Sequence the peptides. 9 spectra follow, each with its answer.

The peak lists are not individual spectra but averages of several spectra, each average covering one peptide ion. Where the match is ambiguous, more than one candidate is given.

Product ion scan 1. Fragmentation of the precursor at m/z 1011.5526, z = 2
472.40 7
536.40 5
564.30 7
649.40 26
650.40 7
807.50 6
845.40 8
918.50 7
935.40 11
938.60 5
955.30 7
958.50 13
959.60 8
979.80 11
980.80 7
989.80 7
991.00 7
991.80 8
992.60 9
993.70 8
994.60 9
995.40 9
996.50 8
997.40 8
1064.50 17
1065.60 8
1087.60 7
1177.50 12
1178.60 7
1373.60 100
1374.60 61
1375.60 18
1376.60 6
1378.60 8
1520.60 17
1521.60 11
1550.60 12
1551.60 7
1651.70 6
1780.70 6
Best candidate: LKEMFPVIEQYGDILVK
Estimated confidence: 99%
Next best: none found
Intensity explained: 74%
Ion assignments: y4 (472.40), b5 (649.40), b5+i (650.40), y7 (807.50), b7 (845.40), y8-NH3 (918.50), y8 (935.40), b16^2 (938.60), b8 (958.50), b8+i (959.60), y9 (1064.50), y9+i (1065.60), b9 (1087.60), y10 (1177.50), y10+i (1178.60), y12 (1373.60), y12+i (1374.60), b11 (1378.60), y13 (1520.60), y13+i (1521.60), b13 (1550.60), b13+i (1551.60), y14 (1651.70), y15 (1780.70)

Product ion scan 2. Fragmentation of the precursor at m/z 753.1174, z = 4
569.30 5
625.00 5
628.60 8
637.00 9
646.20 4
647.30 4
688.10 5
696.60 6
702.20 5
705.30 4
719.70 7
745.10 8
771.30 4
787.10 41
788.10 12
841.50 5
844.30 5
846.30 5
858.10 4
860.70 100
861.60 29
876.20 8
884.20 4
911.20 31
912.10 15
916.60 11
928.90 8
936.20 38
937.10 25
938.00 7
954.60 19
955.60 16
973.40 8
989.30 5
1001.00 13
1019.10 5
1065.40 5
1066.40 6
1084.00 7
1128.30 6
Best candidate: LIKDNLFEESTFAPYIDELSDEQHR
Estimated confidence: 90%
Next best: none found
Intensity explained: 46%
Ion assignments: y4 (569.30), y16^3 or b11-H2O^2 (637.00), y6 (771.30), y13^2 (787.10), b7 (844.30), y14^2 (860.70), y7 (884.20), y15^2 (911.20), y16^2 (954.60), b8 (973.40), y17^2 (1019.10), y9 (1128.30)

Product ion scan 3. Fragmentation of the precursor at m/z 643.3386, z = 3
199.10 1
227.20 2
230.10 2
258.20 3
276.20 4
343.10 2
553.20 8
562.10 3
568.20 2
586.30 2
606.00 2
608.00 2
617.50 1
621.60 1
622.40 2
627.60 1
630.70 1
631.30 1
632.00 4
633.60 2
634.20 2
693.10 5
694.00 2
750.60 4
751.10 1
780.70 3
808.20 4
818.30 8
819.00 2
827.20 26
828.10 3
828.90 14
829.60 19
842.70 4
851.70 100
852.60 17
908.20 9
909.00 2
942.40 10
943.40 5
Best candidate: ILSDDIPIKEYHIDEK
Estimated confidence: 90%
Next best: none found
Intensity explained: 55%
Ion assignments: b2 (227.20), y2-H2O (258.20), y2 (276.20), y14^3 (568.20), y11^2 (693.10), y12^2 (750.60), y13^2 (808.20), b14^2 (827.20), y14^2 (851.70), y15^2 (908.20)

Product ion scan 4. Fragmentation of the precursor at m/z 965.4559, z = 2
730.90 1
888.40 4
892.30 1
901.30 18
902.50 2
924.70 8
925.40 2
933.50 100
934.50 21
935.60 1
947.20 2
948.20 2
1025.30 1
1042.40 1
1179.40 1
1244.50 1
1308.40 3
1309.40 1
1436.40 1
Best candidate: ILNEM(ox)RDQYEKM(ox)AEK
Estimated confidence: 90%
Next best: none found
Intensity explained: 5%
Ion assignments: b7 (888.40), b9 (1179.40), b10 (1308.40), b10+i (1309.40)

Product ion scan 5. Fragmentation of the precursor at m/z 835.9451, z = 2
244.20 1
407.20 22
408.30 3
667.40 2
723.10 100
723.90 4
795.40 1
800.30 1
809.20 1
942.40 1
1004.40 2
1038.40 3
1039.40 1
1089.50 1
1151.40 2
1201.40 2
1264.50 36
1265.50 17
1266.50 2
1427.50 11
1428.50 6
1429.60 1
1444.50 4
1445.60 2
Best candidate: LIPEEFFQFLYPK
Estimated confidence: 99%
Next best: none found
Intensity explained: 89%
Ion assignments: y2 (244.20), y3 (407.20), y3+i (408.30), y5 (667.40), y11^2 (723.10), b8 (1004.40), b9 (1151.40), b10 (1264.50), b10+i (1265.50), b11 or y11-NH3 (1427.50), y11 (1444.50), y11+i (1445.60)

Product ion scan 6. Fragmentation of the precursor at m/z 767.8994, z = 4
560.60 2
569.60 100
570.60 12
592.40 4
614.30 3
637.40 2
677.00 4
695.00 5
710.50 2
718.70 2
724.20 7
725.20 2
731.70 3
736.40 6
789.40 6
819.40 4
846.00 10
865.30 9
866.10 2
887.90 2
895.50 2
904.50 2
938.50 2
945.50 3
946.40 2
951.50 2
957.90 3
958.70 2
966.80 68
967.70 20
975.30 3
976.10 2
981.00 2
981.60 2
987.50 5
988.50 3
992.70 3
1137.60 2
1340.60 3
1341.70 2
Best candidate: KQELDSSQAPQQPGKPPDPGRPTQPGLSK
Estimated confidence: 90%
Next best: none found
Intensity explained: 63%
Ion assignments: y11^2 (569.60), b5 (614.30), y14^2 (724.20), y17^2 (865.30), b18^2 (966.80), b9 (987.50), b9+i (988.50), y11 (1137.60), b12 (1340.60), b12+i (1341.70)

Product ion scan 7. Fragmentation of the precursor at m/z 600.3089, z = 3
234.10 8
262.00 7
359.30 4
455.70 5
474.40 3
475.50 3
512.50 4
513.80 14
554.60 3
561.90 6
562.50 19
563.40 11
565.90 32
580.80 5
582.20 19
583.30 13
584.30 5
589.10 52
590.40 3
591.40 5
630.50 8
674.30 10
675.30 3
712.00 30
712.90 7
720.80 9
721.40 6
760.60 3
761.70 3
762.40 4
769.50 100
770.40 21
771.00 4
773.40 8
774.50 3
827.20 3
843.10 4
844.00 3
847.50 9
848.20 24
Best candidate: NFDYHVLHVAEDVIK
Estimated confidence: 99%
Next best: none found
Intensity explained: 47%
Ion assignments: a2 (234.10), b2 (262.00), y3 (359.30), y8^2 (455.70), y4 (474.40), y9^2 (512.50), b8^2 (513.80), y10^2 (561.90), y11^2 (630.50), y6 (674.30), y6+i (675.30), y12^2 (712.00), b12^2 (720.80), y13^2 (769.50), y7 (773.40), y7+i (774.50), y14^2 (843.10)

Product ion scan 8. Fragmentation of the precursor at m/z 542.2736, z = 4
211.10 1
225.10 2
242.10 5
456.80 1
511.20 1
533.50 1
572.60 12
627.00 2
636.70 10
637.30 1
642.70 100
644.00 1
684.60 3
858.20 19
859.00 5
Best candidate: IQPLPSYDDQNFHVHISR
Estimated confidence: 90%
Next best: none found
Intensity explained: 85%
Ion assignments: b2 (242.10), y14^3 (572.60), y16^3 (642.70), y11^2 (684.60), y14^2 (858.20)

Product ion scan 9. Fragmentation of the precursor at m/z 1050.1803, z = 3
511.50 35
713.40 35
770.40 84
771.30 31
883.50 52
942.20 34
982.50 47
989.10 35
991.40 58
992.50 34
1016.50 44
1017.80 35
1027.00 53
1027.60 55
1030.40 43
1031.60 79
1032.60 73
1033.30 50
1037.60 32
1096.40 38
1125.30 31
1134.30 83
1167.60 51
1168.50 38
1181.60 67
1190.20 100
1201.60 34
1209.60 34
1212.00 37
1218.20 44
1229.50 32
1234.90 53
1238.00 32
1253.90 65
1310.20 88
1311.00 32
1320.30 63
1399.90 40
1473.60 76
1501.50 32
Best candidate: LM(ox)AEVGHFEPVNQVVESVANVIGAMC(cam)FGK
Estimated confidence: 90%
Next best: none found
Intensity explained: 41%
Ion assignments: y4 (511.50), y6 (713.40), y7 (770.40), y7+i (771.30), y8 (883.50), b17^2 (942.20), y9 (982.50), b18^2 (991.40), b19^2 (1027.00), b9 (1030.40), y10 (1096.40), y11 (1167.60), y11+i (1168.50), b22^2 (1190.20), b26^2 (1399.90), b27^2 (1473.60)

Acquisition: Source organism: Rattus norvegicus. The peptide ions were fragmented by CID. Fragment masses are of low resolution, good to about 0.5 m/z.